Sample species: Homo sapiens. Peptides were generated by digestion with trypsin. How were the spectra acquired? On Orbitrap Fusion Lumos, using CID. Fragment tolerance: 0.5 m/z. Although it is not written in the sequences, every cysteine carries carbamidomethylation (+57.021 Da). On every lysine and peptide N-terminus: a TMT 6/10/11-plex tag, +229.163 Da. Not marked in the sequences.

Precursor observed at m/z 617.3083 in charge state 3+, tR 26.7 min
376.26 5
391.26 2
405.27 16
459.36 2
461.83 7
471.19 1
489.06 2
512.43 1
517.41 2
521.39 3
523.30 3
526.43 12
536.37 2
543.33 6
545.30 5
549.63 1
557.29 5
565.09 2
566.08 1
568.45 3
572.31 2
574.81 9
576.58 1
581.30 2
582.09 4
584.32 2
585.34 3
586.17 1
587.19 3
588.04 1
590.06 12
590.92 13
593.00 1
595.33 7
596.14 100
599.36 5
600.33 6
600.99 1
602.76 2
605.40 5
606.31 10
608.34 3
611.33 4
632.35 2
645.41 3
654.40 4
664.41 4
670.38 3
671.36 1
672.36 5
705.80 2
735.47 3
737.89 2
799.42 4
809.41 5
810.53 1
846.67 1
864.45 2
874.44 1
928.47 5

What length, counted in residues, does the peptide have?
It contains 11 residues.

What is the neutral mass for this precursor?
It comes to 1848.903 Da, via (m/z − 1.00728) × 3.

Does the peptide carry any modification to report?
Modified: yes (oxidation on M9 and oxidation on M10).

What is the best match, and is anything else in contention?
SPEEHLEEM(+15.99)M(+15.99)K (confident, 99%)

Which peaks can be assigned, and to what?
376.26 (y(1)) | 523.30 (y(2)) | 670.38 (y(3)) | 799.42 (y(4)) | 928.47 (y(5)) | 521.39 (y(6)++) | 590.06 (y(7)++) | 543.33 (b(3)) | 672.36 (b(4)) | 809.41 (b(5)) | 405.27 (b(5)++) | 461.83 (b(6)++) | 526.43 (b(7)++) | 590.92 (b(8)++) | 664.41 (b(9)++) | 737.89 (b(10)++) | 671.36 (y(3) 13C) | 810.53 (b(5) 13C)